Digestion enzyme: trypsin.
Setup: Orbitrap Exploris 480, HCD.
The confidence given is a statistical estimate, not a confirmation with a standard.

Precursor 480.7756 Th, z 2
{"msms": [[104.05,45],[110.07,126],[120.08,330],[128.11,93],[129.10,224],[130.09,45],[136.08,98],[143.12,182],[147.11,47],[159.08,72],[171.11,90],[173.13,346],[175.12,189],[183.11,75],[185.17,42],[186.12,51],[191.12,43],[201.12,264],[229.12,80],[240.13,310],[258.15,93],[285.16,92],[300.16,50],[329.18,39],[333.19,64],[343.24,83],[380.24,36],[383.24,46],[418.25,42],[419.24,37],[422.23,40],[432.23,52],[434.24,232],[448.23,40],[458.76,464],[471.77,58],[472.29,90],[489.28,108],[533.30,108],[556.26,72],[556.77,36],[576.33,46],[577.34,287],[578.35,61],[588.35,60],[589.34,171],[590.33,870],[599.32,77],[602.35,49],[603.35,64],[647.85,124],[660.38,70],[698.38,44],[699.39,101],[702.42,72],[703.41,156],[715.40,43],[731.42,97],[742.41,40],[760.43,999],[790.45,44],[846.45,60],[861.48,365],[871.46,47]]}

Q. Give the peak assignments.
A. 175.12 = y1, 333.19 = y3, 434.24 = y4, 533.30 = y5, 590.33 = y6, 703.41 = y7, 760.43 = y8, 861.48 = y9, 201.12 = b2, 258.15 = b3, 183.11 = b2-H2O, 240.13 = b3-H2O, 173.13 = a2, 143.12 = internal GL-CO, 159.08 = internal TG, 171.11 = internal GL, 329.18 = internal TGLG

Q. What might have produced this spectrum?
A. VTGLGVTGTR [99%]

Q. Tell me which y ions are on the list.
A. y1, y3, y4, y5, y6, y7, y8 and y9.

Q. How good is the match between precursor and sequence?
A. The deviation from the calculated m/z of 480.7773 is -3.5 ppm.